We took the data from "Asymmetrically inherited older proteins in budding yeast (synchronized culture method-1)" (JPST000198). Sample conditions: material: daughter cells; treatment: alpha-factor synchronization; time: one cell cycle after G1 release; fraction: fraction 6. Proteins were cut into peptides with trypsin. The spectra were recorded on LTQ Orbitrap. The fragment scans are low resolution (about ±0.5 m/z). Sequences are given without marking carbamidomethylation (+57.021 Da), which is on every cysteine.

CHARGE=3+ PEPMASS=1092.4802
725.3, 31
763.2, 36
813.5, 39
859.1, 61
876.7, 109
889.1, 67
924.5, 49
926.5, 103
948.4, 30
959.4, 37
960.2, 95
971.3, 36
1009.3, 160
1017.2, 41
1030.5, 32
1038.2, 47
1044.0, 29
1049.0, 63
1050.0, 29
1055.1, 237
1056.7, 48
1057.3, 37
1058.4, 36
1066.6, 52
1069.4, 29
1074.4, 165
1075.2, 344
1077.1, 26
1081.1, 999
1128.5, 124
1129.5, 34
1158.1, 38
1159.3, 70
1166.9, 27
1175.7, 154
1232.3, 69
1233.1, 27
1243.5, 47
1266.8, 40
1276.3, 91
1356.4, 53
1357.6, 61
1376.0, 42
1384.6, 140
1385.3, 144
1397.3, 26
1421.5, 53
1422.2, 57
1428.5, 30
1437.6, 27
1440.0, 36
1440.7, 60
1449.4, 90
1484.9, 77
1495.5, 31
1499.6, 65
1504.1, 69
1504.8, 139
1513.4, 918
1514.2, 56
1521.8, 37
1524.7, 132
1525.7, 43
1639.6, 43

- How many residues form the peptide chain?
  Number of residues: 31.

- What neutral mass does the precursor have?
  3274.419 Da [(m/z − 1.00728) × 3].

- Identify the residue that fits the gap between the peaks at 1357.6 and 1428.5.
  The observed gap, 70.9, agrees with the residue mass of alanine (A), 71.0.

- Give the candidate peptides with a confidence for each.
  LHGAEGCSFANNVAAHDSGHDSDLSYESLSK, very high

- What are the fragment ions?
  725.3  b_7
813.5  y_7
876.7  b_17++
889.1  y_16++
924.5  y_17++
926.5  y_8
959.4  b_9
960.2  y_18++
1009.3  y_29+++ or y_19++
1030.5  b_10
1055.1  y_30+++
1066.6  y_20++
1074.4  b_21++
1128.5  y_10
1129.5  y_10 isotope
1175.7  b_23++
1243.5  y_11
1276.3  y_24++
1357.6  b_13
1384.6  y_26++
1421.5  b_27++
1428.5  b_14
1437.6  y_13
1449.4  y_27++
1513.4  y_29++
1521.8  b_29++
1524.7  y_14
1525.7  y_14 isotope
1639.6  y_15

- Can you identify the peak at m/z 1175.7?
  m/z 1175.7, ion b_23++, the first 23 residues (LHGAEGCSFANNVAAHDSGHDSD), charge 2+.

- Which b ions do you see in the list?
  b7, b9, b10, b13, b14, b17, b21, b23, b27 and b29.

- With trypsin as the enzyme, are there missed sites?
  No.

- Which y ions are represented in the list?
  y7, y8, y10, y11, y13, y14, y15, y16, y17, y18, y20, y24, y26, y27, y29 and y30.